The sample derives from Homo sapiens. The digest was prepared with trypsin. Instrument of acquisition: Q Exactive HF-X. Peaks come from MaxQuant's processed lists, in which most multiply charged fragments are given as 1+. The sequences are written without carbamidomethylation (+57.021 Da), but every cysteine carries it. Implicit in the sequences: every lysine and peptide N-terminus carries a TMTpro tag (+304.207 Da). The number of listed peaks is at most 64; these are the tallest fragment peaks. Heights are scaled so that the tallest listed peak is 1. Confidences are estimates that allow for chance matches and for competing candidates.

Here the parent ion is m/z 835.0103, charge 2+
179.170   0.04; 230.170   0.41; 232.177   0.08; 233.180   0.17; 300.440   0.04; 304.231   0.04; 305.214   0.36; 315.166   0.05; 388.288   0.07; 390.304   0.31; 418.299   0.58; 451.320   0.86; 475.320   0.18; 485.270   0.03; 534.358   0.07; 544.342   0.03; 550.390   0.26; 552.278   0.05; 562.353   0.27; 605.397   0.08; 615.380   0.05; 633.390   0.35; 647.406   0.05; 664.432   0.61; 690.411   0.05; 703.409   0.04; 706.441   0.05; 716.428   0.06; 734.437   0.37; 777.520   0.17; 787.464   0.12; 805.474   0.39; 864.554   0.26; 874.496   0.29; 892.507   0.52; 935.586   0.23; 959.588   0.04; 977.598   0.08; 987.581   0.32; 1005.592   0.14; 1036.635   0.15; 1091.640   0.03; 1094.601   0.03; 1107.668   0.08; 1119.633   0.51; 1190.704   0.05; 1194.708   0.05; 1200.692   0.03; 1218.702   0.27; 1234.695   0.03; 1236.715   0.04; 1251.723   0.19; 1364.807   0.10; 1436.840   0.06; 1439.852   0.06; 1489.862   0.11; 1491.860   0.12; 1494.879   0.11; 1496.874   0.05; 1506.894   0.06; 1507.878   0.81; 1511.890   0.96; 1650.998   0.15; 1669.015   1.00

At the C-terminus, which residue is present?
Lysine, symbol K.

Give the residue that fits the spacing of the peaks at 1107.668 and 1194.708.
The residue mass of serine (S) is 87.032, which matches the gap of 87.040.

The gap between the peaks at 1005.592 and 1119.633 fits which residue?
The match is asparagine (N): gap 114.041, residue mass 114.043.

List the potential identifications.
LGSATASINVK [0.99]

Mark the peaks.
intact tag	305.214
int SIN	315.166
a1	390.304
b1	418.299
y1	451.320
b2	475.320
a3	534.358
b3-H2O	544.342
y2	550.390
b3	562.353
a4	605.397
b4-H2O	615.380
b4	633.390
y3-NH3	647.406
y3	664.432
a5	706.441
b5-H2O	716.428
b5	734.437
y4	777.520
b6-H2O	787.464
b6	805.474
y5	864.554
b7-H2O	874.496
b7	892.507
y6	935.586
a8	977.598
b8-H2O	987.581
b8	1005.592
y7	1036.635
a9	1091.640
y8	1107.668
b9	1119.633
a10	1190.704
y9	1194.708
b10-H2O	1200.692
b10	1218.702
y10-NH3	1234.695
y10	1251.723
p	1669.015